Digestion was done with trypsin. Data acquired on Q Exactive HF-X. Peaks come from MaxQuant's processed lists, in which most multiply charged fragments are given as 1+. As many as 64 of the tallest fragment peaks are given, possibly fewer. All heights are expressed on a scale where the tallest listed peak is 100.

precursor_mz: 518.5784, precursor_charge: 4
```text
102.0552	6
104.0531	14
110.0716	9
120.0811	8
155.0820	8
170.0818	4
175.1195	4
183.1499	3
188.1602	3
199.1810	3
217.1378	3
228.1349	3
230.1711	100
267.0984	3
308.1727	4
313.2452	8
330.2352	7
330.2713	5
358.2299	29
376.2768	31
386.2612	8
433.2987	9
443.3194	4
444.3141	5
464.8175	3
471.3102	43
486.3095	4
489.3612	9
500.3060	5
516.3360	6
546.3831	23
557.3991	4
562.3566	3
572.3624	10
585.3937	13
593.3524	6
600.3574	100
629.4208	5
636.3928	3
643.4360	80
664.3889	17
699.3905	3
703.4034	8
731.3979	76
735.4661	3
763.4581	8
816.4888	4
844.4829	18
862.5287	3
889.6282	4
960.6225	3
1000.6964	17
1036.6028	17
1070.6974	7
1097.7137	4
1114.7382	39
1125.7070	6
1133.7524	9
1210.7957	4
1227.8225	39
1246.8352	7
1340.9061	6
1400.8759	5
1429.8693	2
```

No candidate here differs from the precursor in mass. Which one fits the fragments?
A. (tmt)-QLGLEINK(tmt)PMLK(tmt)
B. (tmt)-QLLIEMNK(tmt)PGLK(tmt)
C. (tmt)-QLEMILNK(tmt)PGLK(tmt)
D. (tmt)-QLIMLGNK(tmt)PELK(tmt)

C, peptide (tmt)-QLEMILNK(tmt)PGLK(tmt). The b and y ions that match come to 4 for A, 9 for B, 14 for C and 4 for D.

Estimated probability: 0.99
Annotation: 376.2768 y1, 489.3612 y2, 546.3831 y3, 643.4360 y4, 1000.6964 y5, 1114.7382 y6, 1227.8225 y7, 1340.9061 y8, 358.2299 b1, 471.3102 b2, 600.3574 b3, 731.3979 b4, 844.4829 b5, 763.4581 b9(2+), 1097.7137 y6-NH3, 1210.7957 y7-NH3, 330.2352 a1, 443.3194 a2, 572.3624 a3, 703.4034 a4, 816.4888 a5, 155.0820 PG internal, 228.1349 LN internal, 585.3937 LNK(tmt) internal, 102.0552 immonium E, 104.0531 immonium M, 230.1711 whole tag